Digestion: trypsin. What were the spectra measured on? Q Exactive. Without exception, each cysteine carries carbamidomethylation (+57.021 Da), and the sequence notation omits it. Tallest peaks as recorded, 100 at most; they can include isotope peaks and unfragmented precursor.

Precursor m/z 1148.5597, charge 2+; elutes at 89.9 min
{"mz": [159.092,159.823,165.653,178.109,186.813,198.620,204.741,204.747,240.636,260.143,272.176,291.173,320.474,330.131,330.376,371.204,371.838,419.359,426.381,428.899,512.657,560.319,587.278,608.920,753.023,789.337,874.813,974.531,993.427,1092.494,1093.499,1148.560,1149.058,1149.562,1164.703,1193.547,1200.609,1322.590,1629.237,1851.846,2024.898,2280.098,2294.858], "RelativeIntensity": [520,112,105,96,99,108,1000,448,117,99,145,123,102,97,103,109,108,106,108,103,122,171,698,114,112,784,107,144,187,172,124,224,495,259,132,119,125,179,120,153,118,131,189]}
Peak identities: 159.092 [Imm-W], 330.131 [int. EAE], 371.204 [b3], 560.319 [y4], 587.278 [b5], 789.337 [b7], 974.531 [y8], 993.427 [b9], 1092.494 [b10], 1093.499 [b10 iso1], 1148.560 [p²⁺], 1149.058 [p²⁺ iso1], 1149.562 [p²⁺ iso2], 1193.547 [b11], 1322.590 [b12]
Hits: {"RVDTDSDGFVTEAELTNWIK": "90%"}
Mods: none
Molecular formula: C100H154N26O36
Calculated monoisotopic mass: 2295.1019 Da
Error: +1.3 ppm
Share of listed intensity explained: 49%
Precursor neutral mass: 2295.105 Da
Stretches of unproven order: R1-D3, T4-D5, S6-D7, G8-F9, A13-T16, N17-K20